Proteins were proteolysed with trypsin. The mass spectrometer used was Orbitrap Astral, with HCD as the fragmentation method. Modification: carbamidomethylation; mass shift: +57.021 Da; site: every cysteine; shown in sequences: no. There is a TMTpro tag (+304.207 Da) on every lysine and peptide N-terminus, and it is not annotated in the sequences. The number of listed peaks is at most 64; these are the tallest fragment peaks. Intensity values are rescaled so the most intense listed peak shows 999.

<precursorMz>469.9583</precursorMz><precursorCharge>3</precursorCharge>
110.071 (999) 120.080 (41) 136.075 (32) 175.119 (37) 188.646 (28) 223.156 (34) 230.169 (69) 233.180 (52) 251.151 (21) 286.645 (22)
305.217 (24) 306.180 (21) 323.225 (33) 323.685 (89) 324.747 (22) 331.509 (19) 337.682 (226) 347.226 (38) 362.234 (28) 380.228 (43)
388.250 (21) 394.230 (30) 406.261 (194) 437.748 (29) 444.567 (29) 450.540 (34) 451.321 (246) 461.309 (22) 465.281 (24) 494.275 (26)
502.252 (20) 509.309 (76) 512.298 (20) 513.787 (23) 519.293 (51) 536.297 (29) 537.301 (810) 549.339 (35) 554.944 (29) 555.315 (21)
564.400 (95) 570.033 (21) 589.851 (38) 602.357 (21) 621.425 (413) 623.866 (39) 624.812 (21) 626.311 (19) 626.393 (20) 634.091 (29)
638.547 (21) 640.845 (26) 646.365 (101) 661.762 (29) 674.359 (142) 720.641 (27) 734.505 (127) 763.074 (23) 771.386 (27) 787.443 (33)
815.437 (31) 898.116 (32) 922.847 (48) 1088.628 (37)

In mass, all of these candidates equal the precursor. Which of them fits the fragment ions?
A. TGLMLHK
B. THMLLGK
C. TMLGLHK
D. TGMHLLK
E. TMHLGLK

Choice E (TMHLGLK). Matching the b and y ions to the spectrum gives 2 for A, 8 for B, 3 for C, 3 for D and 10 for E.

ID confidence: confident, 99%
Ion assignments: 110.071 (imm. H); 223.156 (HL-CO internal); 251.151 (HL internal); 337.682 (b3++); 394.230 (b4++); 406.261 (b1); 451.321 (y1); 509.309 (a2); 519.293 (b2-H2O); 537.301 (b2); 564.400 (y2); 621.425 (y3); 646.365 (a3); 674.359 (b3); 734.505 (y4); 787.443 (b4)